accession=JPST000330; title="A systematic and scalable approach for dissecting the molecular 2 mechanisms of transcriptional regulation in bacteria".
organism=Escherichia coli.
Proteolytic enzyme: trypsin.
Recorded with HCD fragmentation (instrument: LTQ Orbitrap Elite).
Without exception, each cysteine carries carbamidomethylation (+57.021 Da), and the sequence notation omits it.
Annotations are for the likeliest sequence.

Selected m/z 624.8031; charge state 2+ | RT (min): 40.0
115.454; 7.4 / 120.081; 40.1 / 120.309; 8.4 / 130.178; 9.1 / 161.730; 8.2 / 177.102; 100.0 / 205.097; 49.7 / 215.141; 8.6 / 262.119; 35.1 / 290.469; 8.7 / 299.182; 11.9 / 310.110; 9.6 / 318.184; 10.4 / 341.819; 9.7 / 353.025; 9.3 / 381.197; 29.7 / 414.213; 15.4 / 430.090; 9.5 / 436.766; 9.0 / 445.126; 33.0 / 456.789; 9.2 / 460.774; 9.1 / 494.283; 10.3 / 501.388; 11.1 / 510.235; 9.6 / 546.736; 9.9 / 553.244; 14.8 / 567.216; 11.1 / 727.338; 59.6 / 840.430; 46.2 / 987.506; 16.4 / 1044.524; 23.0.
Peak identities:
120.081,imm(F)
177.102,a2
205.097,b2
215.141,int IT
262.119,b3
299.182,y3
318.184,int GFI
414.213,y4
727.338,y7
840.430,y8
987.506,y9
1044.524,y10
Call: GFGFITPDDGSK[+8.0142] (secure, 99%)
PTMs: a heavy SILAC label on K12; Matched intensity: 64%; Bonds covered: 6 of 11; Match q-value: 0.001